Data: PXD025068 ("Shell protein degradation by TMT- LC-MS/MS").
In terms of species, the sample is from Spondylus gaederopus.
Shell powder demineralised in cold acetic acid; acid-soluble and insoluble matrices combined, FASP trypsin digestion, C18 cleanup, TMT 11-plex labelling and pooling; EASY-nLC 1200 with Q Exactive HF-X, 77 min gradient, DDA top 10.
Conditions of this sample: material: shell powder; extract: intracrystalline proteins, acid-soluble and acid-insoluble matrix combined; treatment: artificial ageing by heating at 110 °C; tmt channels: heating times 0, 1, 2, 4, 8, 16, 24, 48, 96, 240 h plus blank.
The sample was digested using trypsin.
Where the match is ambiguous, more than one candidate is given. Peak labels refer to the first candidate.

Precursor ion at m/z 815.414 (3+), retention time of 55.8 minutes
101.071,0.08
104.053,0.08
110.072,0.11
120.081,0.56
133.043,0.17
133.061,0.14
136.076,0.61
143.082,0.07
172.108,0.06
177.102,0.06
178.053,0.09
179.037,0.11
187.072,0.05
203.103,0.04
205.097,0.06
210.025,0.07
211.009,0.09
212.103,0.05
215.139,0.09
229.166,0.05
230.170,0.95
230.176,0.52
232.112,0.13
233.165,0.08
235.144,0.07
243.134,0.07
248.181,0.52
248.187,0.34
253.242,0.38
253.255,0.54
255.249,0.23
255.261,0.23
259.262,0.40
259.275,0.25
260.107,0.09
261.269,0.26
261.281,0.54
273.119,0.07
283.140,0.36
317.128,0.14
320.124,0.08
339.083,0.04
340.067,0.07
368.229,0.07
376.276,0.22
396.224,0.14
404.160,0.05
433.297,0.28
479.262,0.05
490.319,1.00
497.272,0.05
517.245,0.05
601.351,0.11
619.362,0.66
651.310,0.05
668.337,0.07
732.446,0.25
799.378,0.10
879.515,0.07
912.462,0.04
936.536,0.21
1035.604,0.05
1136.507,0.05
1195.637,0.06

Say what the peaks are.
376.28 is y1 +K[TMT6plex]; 433.30 is y2 +G; 490.32 is y3 +G; 619.36 is y4 +E; 732.45 is y5 +L; 879.52 is y6 +F; 936.54 is y7 +G; 1035.60 is y8 +V; 1195.64 is y9 +C[Carbamidomethyl]; 1136.51 is b11; 601.35 is y4-H2O; 320.12 is b3-H2O; 273.12 is internal TGN; 283.14 is internal PGQ; 317.13 is internal C[Carbamidomethyl]VG; 396.22 is internal PGQI; 404.16 is internal TGNM; 497.27 is internal PGQIT; 101.07 is immonium Q; 104.05 is immonium M; 120.08 is immonium F; 133.04 is immonium C(cam); 136.08 is immonium Y; 230.17 is tag ion

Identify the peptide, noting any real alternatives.
SSYPGQITGNMIC[Carbamidomethyl]VGFLEGGK[TMT6plex] - 0.99

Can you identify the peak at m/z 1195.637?
m/z 1195.637 represents y9, namely the last 9 residues (CVGFLEGGK), charge 1+.